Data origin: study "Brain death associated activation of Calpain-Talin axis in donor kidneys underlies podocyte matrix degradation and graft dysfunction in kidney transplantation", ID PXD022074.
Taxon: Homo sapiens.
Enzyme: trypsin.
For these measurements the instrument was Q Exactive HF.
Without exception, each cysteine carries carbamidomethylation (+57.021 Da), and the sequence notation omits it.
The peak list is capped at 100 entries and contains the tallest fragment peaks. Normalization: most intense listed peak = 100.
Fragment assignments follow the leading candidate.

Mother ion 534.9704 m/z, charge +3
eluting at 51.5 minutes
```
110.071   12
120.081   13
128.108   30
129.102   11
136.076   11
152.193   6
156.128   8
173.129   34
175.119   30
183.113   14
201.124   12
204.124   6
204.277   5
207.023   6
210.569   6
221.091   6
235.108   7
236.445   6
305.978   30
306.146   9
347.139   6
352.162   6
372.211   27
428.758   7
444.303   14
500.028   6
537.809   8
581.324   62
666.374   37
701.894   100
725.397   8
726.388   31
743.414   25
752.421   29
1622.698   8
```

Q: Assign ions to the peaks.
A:
m/z 175.119: y1
m/z 444.303: y3
m/z 743.414: y6
m/z 372.211: y6^2
m/z 428.758: y7^2
m/z 537.809: y9^2
m/z 581.324: y10^2
m/z 666.374: y12^2
m/z 701.894: y13^2
m/z 752.421: y14^2
m/z 201.124: b2
m/z 725.397: y6-H2O
m/z 726.388: y6-NH3
m/z 183.113: b2-H2O
m/z 173.129: a2
m/z 235.108: internal-SF
m/z 306.146: internal-SFA
m/z 120.081: Imm-F

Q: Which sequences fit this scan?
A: VTAGISFAIPSDRLR
Match confidence: 99%

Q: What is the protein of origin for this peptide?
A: Serine protease HTRA2, mitochondrial (HTRA2, O43464), residues 325 to 339.

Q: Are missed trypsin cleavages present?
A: 1 (after R13).

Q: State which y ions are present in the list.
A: y1, y3, y6, y7, y9, y10, y12, y13 and y14.

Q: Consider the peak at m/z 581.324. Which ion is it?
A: m/z 581.324 is assigned as y10^2, that is, the last 10 residues (SFAIPSDRLR), charge 2+.